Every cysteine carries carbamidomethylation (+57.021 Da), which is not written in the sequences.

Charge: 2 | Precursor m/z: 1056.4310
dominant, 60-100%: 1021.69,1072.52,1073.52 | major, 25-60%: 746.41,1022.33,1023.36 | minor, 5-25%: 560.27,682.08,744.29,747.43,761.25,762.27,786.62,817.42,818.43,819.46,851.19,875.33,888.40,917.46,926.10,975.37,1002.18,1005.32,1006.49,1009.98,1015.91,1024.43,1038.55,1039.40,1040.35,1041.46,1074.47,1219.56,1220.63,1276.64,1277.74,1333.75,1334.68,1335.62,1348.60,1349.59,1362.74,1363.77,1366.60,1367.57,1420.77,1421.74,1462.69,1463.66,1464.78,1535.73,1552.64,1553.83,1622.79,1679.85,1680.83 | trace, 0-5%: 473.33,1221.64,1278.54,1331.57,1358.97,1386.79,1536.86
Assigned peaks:
* 1072.52 = y9
* 1073.52 = y9 isotope
* 746.41 = y5
* 1022.33 = b10-H2O
* 560.27 = y4
* 1333.75 = y12
* 926.10 = y17 2+
* 747.43 = y5 isotope
* 1334.68 = y12 isotope
* 817.42 = y6
* 1366.60 = b14
* 1219.56 = y10
* 1462.69 = y13
* 1277.74 = y11 isotope
* 1276.64 = y11
* 818.43 = y6 isotope
* 875.33 = b9-H2O
* 888.40 = y7
* 1552.64 = b15
* 1349.59 = b14-NH3
* 762.27 = b7-NH3
* 1535.73 = b15-NH3
* 1463.66 = y13 isotope
* 1348.60 = b14-H2O
* 761.25 = b7-H2O
* 1553.83 = b15 isotope
* 1622.79 = y14
* 1367.57 = b14 isotope
* 975.37 = y8
* 1220.63 = y10 isotope
* 1679.85 = y15
* 473.33 = y3
* 1536.86 = b15-NH3 isotope
First choice: TCGNGCEGGFPSAAWSYYK (very strong, 99%)
Modifications: only the fixed ones; Molecular formula: C92H126N24O30S2; Theoretical neutral mass: 2110.8513 Da; Error: -1.8 ppm; Precursor neutral mass: 2110.847 Da

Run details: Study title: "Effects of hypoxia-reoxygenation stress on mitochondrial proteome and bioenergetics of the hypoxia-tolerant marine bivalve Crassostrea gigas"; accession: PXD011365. The specimen is from Magallana gigas. Recorded for this sample: material: gill mitochondria; extract: phosphoprotein-enriched mitochondrial proteins. Peptides were produced with trypsin as the protease. The fragmentation method was CID. Expect fragment mass errors of up to 0.5 m/z.